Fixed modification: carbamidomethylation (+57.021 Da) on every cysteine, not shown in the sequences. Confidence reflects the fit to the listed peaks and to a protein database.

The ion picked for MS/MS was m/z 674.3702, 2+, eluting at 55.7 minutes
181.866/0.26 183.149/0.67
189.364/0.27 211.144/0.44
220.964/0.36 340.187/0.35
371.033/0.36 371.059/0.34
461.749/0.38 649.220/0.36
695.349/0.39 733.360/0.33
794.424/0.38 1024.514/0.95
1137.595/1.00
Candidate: LPLETVMELFR, 0.90
Modified residues: none
Formula: C62H102N14O17S
Monoisotopic mass: 1346.7268 Da
Matched intensity: 61%
Cleavages seen: 4 of 10
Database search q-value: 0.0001
Source protein: Chloride channel protein (CTHT_0034700, G0S6F2)
Location: 736-746
Species: Chaetomium thermophilum
Precursor neutral mass: 1346.726 Da
Order not shown by the fragments: L1-P2, E4-T5, M7-R11
Peak identities: {"695.35": "y5", "794.42": "y6", "1024.51": "y8", "1137.60": "y9", "211.14": "b2", "183.15": "a2", "340.19": "internal PLE"}

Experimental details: The specimen is from Thermochaetoides thermophila. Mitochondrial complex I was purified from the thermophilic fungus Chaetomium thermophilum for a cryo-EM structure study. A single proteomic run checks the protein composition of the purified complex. Sample details: material: purified mitochondrial complex I. Enzyme used for proteolysis: trypsin. The mass spectrometer used was Orbitrap Fusion Lumos, with HCD as the fragmentation method.